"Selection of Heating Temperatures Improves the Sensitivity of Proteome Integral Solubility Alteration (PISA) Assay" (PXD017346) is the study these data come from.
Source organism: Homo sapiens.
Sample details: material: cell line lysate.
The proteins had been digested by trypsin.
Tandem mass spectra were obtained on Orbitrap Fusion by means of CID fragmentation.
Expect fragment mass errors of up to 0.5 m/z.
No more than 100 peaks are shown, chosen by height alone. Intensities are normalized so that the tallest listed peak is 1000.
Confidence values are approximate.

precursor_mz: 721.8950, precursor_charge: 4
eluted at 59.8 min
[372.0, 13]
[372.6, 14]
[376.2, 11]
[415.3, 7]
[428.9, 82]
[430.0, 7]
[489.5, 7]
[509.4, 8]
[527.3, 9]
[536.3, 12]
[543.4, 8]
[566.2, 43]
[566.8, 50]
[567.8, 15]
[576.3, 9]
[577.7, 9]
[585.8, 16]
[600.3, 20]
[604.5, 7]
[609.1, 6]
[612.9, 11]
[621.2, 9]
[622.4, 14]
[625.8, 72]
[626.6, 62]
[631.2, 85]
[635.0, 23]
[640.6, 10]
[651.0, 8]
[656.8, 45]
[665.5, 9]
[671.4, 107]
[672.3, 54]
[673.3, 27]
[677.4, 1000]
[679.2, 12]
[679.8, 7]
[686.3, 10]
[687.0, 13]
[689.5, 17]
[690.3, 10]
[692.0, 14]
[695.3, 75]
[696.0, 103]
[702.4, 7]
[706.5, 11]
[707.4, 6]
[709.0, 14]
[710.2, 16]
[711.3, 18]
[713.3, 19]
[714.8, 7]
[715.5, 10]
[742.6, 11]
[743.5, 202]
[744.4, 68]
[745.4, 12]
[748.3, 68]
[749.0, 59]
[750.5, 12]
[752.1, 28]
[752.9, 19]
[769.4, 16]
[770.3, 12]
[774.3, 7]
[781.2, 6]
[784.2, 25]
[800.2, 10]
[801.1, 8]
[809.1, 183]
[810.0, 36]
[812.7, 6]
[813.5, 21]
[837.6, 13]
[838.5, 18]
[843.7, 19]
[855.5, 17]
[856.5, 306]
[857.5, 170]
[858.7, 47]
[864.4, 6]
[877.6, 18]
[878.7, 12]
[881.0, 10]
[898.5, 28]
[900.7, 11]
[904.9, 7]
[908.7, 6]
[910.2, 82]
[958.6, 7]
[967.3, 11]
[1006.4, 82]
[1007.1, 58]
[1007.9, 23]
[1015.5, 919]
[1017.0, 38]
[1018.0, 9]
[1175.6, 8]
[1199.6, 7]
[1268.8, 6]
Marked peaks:
428.9: b6²⁺
625.8: b10-H2O²⁺
631.2: y8²⁺
635.0: b10²⁺
671.4: y15-H2O³⁺ or y15-NH3³⁺
677.4: y15³⁺
695.3: y9²⁺
743.5: b5
744.4: b5 M+1
752.1: y10²⁺
809.1: y11²⁺
856.5: b6
857.5: b6 M+1
1006.4: y15-H2O²⁺ or y15-NH3²⁺
Proposed peptide: [TMT6plex]-LSLEAIPDTVNLEEPFHITC[Carbamidomethyl]K[TMT6plex]
Confidence in the match: very strong, 99%
Modifications: a TMT 6/10/11-plex tag on the N-terminus, carbamidomethylation on C20 and a TMT 6/10/11-plex tag on K21 | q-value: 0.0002 | From protein: Trafficking protein particle complex subunit 13 (TRAPPC13, A5PLN9) | Order not fixed by the main ion series: L1-A5, P7-V10, E14-K21